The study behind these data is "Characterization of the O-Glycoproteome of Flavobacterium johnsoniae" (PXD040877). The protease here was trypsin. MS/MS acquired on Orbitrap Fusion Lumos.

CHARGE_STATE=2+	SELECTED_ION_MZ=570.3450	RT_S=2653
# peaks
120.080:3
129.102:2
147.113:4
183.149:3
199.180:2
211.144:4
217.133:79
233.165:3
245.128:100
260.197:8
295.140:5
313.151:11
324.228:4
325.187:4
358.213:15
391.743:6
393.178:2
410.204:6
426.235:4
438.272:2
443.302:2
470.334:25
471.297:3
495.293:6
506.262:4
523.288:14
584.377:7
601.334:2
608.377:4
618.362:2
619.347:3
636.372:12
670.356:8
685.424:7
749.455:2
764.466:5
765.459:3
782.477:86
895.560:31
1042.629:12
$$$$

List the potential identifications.
1) PFLPTNPILK (confidence 99%)

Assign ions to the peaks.
120.080: F immonium, 129.102: y1-18, 147.113: y1, 183.149: int(LP-28), 211.144: int(LP), 217.133: a2, 245.128: b2, 260.197: y2, 295.140: int(PTN-18), 313.151: int(PTN), 324.228: int(PIL), 325.187: int(NPI), 358.213: b3, 391.743: y7^2+, 410.204: int(PTNP), 426.235: int(LPTN), 438.272: int(NPIL), 470.334: y4, 523.288: int(PTNPI), 584.377: y5, 636.372: int(PTNPIL), 670.356: b6, 685.424: y6, 764.466: y7-18, 782.477: y7, 895.560: y8, 1042.629: y9

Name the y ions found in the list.
y1, y2, y4, y5, y6, y7, y8 and y9.

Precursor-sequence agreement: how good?
Theoretical m/z = 570.3448, thus error = +0.4 ppm.